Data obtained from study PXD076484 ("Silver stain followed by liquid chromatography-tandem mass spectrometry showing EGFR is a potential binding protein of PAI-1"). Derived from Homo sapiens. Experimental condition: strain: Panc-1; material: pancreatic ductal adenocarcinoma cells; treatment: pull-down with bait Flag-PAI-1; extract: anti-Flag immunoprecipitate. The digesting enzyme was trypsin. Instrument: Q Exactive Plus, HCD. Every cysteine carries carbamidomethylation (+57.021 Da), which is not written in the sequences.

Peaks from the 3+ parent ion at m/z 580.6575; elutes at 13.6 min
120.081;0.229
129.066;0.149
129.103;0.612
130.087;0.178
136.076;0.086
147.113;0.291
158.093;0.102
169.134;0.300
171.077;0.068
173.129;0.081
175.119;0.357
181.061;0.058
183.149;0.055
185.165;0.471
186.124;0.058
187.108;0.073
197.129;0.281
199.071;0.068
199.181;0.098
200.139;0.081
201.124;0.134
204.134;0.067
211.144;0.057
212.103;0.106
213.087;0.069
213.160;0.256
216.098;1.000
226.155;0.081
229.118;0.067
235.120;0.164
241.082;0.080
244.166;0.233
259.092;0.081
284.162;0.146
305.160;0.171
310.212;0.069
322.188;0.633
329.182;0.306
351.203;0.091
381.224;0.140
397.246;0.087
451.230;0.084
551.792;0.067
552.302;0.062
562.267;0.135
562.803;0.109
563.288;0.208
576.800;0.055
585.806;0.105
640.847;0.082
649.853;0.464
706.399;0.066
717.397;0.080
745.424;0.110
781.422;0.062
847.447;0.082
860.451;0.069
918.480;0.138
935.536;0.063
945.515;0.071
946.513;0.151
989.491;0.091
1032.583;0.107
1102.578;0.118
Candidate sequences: {"TNIIPVIEDARHPHK": "near certain, 98%"}
Modifications: none; Monoisotopic mass: 1738.9479 Da; Error: +1.6 ppm; Cleavages seen: 9 of 14; Organism: Homo sapiens
Peak labels:
m/z 129.103: y1-H2O
m/z 130.087: y1-NH3
m/z 147.113: y1
m/z 199.071: b2-NH3
m/z 216.098: b2
m/z 310.212: internal-IPV
m/z 329.182: b3
m/z 381.224: y3
m/z 551.792: y9^2
m/z 640.847: y11-H2O^2
m/z 649.853: y11^2
m/z 706.399: y12^2
m/z 745.424: y6
m/z 860.451: y7
m/z 989.491: y8
m/z 1102.578: y9